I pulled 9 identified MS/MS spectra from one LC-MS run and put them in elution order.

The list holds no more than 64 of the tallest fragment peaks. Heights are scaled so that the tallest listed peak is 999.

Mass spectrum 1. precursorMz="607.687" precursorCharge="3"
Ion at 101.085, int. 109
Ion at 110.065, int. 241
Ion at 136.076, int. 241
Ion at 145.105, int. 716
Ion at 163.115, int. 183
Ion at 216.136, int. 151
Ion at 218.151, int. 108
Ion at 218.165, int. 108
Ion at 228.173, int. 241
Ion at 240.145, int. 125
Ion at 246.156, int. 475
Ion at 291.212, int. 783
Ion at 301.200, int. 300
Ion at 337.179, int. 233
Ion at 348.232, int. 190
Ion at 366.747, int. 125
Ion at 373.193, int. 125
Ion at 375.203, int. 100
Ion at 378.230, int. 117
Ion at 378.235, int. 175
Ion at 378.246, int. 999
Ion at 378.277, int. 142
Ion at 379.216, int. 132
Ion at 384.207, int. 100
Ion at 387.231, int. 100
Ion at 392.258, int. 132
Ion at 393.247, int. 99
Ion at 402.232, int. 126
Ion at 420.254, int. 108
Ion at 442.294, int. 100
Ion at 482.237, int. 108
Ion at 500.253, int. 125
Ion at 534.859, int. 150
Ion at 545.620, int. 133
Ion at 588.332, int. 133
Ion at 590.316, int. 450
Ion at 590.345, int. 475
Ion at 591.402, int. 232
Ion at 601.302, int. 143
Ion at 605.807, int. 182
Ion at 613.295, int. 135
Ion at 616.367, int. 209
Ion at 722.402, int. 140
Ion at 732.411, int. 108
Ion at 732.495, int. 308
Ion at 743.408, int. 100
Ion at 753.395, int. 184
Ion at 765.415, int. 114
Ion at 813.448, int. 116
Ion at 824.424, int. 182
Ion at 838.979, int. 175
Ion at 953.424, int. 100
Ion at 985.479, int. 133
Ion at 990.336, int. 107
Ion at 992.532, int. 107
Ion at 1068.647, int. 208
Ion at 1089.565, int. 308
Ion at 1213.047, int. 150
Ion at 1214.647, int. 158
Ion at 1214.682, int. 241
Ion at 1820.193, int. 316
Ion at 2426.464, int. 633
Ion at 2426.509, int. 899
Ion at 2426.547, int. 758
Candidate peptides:
1) [iTRAQ4plex]-TLTK[iTRAQ4plex]PPAAYPDSK[iTRAQ4plex] - 99%
PTMs: an iTRAQ 4-plex tag on the N-terminus, an iTRAQ 4-plex tag on K4 and an iTRAQ 4-plex tag on K13 | Bonds covered: 8 of 12 | Neutral mass: 1820.039 Da | Residues whose order the peaks leave open: L2-K4, P6-A7, P10-D11
Labelled peaks: immonium Y (136.076); a1 (218.165); b1 (246.156); y1 (291.212); b4++ (366.747); y2 (378.246); y4 (590.316); b9++ (616.367); b11++ (722.402); b4 (732.495); y5 (753.395); y6 (824.424); y8 (992.532); b8 (1068.647); y9 (1089.565); b9-NH3 (1214.682)

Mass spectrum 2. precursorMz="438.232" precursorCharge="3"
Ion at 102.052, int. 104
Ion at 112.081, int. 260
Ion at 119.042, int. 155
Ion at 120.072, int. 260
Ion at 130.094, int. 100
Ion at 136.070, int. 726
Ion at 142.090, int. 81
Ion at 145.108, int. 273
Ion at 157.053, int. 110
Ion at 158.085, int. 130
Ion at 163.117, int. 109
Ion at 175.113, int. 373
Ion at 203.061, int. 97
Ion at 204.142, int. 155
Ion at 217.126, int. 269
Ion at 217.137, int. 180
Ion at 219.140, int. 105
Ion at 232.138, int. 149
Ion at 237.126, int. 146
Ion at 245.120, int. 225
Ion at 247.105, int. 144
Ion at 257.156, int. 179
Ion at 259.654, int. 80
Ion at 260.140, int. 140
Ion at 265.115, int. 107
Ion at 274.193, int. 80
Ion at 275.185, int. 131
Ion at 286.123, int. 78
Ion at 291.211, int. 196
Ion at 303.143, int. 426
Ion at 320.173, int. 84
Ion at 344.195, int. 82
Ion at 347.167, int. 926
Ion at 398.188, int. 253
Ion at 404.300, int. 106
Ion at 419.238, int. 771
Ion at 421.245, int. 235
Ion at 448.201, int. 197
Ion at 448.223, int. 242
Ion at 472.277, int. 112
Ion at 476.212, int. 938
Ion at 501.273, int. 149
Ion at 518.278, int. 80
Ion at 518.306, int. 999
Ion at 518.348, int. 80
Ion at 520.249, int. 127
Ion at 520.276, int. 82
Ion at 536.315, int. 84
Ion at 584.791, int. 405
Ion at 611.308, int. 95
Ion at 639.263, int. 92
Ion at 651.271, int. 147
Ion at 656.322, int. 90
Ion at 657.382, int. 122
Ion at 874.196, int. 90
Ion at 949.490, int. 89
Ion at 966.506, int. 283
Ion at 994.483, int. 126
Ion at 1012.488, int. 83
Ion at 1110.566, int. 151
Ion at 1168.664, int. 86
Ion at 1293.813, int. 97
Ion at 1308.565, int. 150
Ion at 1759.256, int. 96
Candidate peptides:
1) [iTRAQ4plex]-SDEYRPFVR - 99%
PTMs: an iTRAQ 4-plex tag on the N-terminus | Bonds covered: 7 of 8 | Neutral mass: 1311.674 Da | Residues whose order the peaks leave open: V8-R9
Labelled peaks: whole tag (145.108); a1 (204.142); b1 (232.138); y2-NH3 (257.156); y4++ (259.654); int. PFV (344.195); b2 (347.167); b5++ (398.188); y6++ (419.238); y3 (421.245); b3 (476.212); y4-NH3 (501.273); y4 (518.306); b7++ (520.249); b4 (639.263); y5-NH3 (657.382); y7-NH3 (949.490); y7 (966.506)

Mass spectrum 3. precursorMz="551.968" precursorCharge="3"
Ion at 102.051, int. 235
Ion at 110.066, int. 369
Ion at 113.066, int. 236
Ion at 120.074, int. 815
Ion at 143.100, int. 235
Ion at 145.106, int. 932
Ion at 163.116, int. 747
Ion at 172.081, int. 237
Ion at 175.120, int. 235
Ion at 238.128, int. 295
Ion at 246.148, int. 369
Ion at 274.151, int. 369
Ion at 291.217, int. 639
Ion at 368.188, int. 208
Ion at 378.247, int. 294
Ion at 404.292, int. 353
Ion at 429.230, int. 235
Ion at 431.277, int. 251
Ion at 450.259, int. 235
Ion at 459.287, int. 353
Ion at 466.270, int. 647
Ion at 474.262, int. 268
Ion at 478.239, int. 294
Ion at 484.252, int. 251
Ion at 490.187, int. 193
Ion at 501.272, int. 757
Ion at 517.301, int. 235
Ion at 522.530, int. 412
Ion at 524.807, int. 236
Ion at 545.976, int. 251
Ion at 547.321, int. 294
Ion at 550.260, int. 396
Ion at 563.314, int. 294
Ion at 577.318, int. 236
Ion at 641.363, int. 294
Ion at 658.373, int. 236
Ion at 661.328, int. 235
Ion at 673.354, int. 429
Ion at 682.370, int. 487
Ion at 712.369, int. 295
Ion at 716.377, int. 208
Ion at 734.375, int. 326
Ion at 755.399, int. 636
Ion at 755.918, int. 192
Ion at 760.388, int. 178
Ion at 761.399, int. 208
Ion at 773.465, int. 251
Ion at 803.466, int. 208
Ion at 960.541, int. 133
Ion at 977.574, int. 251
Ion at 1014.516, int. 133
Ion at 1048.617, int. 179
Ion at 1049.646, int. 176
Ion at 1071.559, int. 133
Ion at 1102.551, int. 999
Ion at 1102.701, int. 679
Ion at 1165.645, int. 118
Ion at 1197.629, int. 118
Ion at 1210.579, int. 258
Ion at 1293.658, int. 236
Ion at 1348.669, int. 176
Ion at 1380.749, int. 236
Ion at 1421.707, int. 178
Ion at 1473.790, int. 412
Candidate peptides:
1) [iTRAQ4plex]-EGFQAGFK[iTRAQ4plex]PSAAR - 99%
PTMs: an iTRAQ 4-plex tag on the N-terminus and an iTRAQ 4-plex tag on K8 | Bonds covered: 7 of 12 | Neutral mass: 1652.882 Da | Residues whose order the peaks leave open: G2-F3, G6-F7, P9-A12
Labelled peaks: y1 (175.120); b1 (274.151); b3 (478.239); y5-NH3 (484.252); y5 (501.272); y9++ (524.807); precursor-H2O+++ (545.976); b8++ (577.318); y12-NH3++ (682.370); y6 (773.465); y8-NH3 (960.541); y8 (977.574); y9 (1048.617); y12 (1380.749)

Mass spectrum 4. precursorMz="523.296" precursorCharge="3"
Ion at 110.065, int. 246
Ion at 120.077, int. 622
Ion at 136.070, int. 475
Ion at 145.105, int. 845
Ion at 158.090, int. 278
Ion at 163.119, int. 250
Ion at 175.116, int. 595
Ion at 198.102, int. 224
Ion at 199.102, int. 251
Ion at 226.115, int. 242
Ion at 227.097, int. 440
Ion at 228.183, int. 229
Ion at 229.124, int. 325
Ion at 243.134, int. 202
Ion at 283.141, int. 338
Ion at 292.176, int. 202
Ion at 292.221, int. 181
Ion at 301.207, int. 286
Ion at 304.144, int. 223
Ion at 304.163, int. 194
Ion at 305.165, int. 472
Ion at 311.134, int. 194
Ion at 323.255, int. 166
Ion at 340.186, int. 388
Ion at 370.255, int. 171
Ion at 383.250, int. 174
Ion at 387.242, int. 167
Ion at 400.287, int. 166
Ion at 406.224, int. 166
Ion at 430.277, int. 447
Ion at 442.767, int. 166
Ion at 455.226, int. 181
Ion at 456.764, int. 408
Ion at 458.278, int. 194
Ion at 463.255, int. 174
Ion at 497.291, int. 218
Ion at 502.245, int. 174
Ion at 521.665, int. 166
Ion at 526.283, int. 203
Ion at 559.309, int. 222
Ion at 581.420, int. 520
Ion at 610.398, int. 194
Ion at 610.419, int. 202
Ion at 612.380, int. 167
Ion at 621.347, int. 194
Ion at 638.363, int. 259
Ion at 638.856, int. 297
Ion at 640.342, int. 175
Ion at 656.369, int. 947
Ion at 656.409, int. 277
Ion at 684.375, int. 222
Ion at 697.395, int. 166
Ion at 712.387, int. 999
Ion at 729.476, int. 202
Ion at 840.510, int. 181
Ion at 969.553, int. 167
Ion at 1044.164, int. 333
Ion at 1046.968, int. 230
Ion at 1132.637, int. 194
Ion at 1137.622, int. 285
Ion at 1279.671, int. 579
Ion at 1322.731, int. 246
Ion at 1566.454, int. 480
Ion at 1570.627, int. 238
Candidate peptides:
1) [iTRAQ4plex]-FYANK[iTRAQ4plex]PELAAR - 99%
PTMs: an iTRAQ 4-plex tag on the N-terminus and an iTRAQ 4-plex tag on K5 | Bonds covered: 7 of 10 | Neutral mass: 1566.866 Da | Residues whose order the peaks leave open: Y2-A3, N4-K5, L8-A9
Labelled peaks: y1-NH3 (158.090); y1 (175.116); b1 (292.176); int. PEL (340.186); y4 (430.277); b5++ (456.764); b3 (526.283); y5 (559.309); int. K[iTRAQ4plex]PEL (612.380); int. YANK[iTRAQ4plex] (621.347); y6-H2O (638.363); y10++ (638.856); y6 (656.369); b10++ (697.395); b9 (1322.731)

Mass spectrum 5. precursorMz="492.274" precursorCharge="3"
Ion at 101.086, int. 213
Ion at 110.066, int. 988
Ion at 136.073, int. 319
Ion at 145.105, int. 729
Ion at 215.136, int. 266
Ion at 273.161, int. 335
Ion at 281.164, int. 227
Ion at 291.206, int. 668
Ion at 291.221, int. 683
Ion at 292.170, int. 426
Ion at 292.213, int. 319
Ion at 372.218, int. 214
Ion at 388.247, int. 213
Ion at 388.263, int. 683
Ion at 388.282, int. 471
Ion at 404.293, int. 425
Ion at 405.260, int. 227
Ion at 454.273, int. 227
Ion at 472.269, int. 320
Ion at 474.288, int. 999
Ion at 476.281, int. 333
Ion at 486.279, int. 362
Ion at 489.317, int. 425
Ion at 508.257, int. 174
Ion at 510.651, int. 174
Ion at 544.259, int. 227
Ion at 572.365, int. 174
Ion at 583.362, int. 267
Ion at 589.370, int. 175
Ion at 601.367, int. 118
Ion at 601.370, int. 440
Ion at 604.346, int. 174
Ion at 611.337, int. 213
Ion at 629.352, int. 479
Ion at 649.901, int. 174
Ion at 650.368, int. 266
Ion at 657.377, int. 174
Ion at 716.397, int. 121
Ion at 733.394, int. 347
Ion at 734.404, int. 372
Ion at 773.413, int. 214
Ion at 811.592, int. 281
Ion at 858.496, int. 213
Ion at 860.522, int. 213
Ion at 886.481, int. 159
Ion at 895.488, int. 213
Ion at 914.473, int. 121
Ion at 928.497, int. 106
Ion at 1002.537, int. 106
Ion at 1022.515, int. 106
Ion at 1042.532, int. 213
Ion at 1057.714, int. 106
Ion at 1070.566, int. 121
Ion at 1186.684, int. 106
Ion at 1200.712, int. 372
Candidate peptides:
1) [iTRAQ4plex]-FLSHIEDTPK[iTRAQ4plex] - 99%
PTMs: an iTRAQ 4-plex tag on the N-terminus and an iTRAQ 4-plex tag on K10 | Bonds covered: 7 of 9 | Neutral mass: 1473.800 Da | Residues whose order the peaks leave open: F1-L2, S3-H4
Labelled peaks: y1 (291.221); y2 (388.263); b2 (405.260); b3-H2O (474.288); precursor-H2O+++ (486.279); y3 (489.317); y4 (604.346); b4-H2O (611.337); b4 (629.352); y5 (733.394); y8 (1070.566)

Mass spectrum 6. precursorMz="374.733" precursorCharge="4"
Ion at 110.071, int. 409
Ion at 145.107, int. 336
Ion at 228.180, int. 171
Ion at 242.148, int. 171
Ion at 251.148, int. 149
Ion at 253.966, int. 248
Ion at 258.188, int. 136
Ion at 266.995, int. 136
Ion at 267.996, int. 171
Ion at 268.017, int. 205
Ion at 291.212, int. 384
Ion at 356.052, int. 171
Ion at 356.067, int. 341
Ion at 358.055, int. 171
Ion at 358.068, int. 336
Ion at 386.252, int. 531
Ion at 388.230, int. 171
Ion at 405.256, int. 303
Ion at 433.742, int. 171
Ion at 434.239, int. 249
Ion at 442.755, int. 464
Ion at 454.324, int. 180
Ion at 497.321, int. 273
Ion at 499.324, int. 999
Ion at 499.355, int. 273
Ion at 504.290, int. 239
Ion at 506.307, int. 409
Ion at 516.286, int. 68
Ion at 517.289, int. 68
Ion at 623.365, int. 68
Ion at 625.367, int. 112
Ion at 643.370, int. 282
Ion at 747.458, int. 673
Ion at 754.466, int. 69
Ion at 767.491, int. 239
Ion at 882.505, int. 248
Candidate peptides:
1) [iTRAQ4plex]-LQILQIHTNK[iTRAQ4plex] - 99%
PTMs: an iTRAQ 4-plex tag on the N-terminus and an iTRAQ 4-plex tag on K10 | Bonds covered: 6 of 9 | Neutral mass: 1494.903 Da | Residues whose order the peaks leave open: L1-Q2, Q5-I6
Labelled peaks: immonium H (110.071); whole tag (145.107); y1 (291.212); b2 (386.252); y2-NH3 (388.230); y2 (405.256); y6-NH3++ (434.239); y6++ (442.755); y3 (506.307); y4 (643.370)

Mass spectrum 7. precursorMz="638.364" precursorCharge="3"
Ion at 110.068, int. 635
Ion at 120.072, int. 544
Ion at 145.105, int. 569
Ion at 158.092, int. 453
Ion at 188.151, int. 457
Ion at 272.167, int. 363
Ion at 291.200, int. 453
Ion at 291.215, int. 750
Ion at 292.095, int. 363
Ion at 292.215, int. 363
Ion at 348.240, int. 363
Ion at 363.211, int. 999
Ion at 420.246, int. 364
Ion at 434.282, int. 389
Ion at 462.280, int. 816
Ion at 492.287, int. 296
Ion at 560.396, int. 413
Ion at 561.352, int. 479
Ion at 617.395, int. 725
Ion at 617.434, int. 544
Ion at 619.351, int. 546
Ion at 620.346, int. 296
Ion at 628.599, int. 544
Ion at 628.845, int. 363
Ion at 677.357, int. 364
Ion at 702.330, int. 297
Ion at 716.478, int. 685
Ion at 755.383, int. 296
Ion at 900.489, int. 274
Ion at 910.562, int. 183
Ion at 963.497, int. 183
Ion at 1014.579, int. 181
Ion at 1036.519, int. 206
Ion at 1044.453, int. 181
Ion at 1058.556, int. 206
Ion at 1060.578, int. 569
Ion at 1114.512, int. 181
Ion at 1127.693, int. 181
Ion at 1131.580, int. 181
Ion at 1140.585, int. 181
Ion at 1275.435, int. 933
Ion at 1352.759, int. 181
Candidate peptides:
1) [iTRAQ4plex]-AFVVVGDGNGHVGLGVK[iTRAQ4plex] - 90%
PTMs: an iTRAQ 4-plex tag on the N-terminus and an iTRAQ 4-plex tag on K17 | Bonds covered: 7 of 16 | Neutral mass: 1912.070 Da | Residues whose order the peaks leave open: A1-F2, V5-N9, G10-H11, V12-G13, L14-V16
Labelled peaks: immonium H (110.068); a1 (188.151); y1 (291.215); b2 (363.211); a3 (434.282); b3 (462.280); y4 (560.396); b4 (561.352); b13++ (677.357); y6 (716.478); y8 (910.562); y13 (1352.759)

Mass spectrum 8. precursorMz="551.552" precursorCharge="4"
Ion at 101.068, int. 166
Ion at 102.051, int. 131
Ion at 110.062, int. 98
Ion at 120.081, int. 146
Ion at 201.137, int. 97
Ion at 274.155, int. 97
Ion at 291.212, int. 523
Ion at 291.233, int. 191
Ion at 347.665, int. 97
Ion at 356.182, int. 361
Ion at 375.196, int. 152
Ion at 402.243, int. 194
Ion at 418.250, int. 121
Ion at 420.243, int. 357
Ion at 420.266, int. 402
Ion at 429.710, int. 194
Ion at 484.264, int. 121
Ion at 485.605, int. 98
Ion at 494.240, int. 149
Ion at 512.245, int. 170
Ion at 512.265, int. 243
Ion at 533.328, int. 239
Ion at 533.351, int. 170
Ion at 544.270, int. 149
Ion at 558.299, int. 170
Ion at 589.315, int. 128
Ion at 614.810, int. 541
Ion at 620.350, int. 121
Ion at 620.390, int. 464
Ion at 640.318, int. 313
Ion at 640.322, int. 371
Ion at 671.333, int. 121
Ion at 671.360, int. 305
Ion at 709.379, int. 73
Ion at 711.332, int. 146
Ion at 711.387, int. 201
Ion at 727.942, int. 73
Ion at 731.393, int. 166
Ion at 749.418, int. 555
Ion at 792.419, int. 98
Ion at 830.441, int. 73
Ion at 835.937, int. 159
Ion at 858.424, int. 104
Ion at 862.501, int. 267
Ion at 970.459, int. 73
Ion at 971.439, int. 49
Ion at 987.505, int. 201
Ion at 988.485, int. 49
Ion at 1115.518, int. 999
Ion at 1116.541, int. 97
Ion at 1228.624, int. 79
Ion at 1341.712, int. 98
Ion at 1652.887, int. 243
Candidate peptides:
1) [iTRAQ4plex]-ETHQAFEQLLIESLEK[iTRAQ4plex] - 99%
PTMs: an iTRAQ 4-plex tag on the N-terminus and an iTRAQ 4-plex tag on K16 | Bonds covered: 14 of 15 | Neutral mass: 2202.179 Da | Residues whose order the peaks leave open: L14-E15
Labelled peaks: immonium F (120.081); b1 (274.155); y1 (291.212); b5-NH3++ (347.665); b5++ (356.182); b2 (375.196); y2-H2O (402.243); b6++ (429.710); a3 (484.264); b7++ (494.240); b3 (512.265); y3 (533.351); b9++ (614.810); b4 (640.318); b10++ (671.360); y5-H2O (731.393); y5 (749.418); b12++ (792.419); b13++ (835.937); b6 (858.424); y6 (862.501); b8 (1115.518); b9 (1228.624); b10 (1341.712)

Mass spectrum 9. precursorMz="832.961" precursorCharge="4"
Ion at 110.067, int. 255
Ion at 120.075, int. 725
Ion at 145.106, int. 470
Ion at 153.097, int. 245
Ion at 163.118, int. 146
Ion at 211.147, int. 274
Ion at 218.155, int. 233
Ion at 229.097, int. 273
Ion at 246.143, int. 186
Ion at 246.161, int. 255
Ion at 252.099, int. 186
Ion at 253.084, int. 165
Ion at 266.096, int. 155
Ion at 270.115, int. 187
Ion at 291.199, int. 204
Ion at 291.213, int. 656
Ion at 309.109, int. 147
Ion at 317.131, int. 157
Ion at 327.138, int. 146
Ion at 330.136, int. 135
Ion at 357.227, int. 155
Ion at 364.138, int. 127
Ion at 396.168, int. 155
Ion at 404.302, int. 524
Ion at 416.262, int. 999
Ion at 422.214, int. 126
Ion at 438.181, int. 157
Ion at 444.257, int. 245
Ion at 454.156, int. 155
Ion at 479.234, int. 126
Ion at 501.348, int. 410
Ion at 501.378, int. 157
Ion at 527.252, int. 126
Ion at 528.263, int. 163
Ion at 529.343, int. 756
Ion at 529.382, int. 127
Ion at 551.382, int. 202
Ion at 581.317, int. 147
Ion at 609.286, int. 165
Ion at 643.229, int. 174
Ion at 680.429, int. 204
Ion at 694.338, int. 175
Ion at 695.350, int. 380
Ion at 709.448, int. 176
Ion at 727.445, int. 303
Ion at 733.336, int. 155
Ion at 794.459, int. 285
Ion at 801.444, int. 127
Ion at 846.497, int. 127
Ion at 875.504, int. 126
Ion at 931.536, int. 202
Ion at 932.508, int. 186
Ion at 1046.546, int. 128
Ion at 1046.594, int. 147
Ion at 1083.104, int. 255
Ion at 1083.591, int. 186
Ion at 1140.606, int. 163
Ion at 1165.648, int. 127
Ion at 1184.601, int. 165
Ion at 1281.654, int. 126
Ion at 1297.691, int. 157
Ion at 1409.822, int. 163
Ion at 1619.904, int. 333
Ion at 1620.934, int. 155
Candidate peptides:
1) [iTRAQ4plex]-TLGIPTFGFSPMTNTPILLHDHNEFLK[iTRAQ4plex] - 90%
PTMs: an iTRAQ 4-plex tag on the N-terminus and an iTRAQ 4-plex tag on K27 | Bonds covered: 11 of 26 | Neutral mass: 3327.815 Da | Residues whose order the peaks leave open: L2-G3, P5-T6, F7-G8, F9-S10, P11-T15, P16-H20, D21-H22, N23-F25
Labelled peaks: b1 (246.161); y1 (291.213); y2 (404.302); b3 (416.262); b4 (529.343); b6-H2O (709.448); b6 (727.445); y5 (794.459); y12-H2O++ (801.444); b8 (931.536); y7 (1046.546); b10 (1165.648); y12 (1619.904)

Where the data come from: The sample was taken from Arabidopsis thaliana. The study searched for proteins downstream of the ubiquitin-conjugating enzyme PHO2 in Arabidopsis roots. It used iTRAQ-labelled quantitative membrane proteomics, comparing wild type and the pho2 mutant under two phosphate growth conditions, with SCX-fractionated replicate sets. Sample conditions: material: root; fraction: SCX fraction 48. Enzymatic digestion was performed using trypsin. Analysis was carried out on TripleTOF 5600.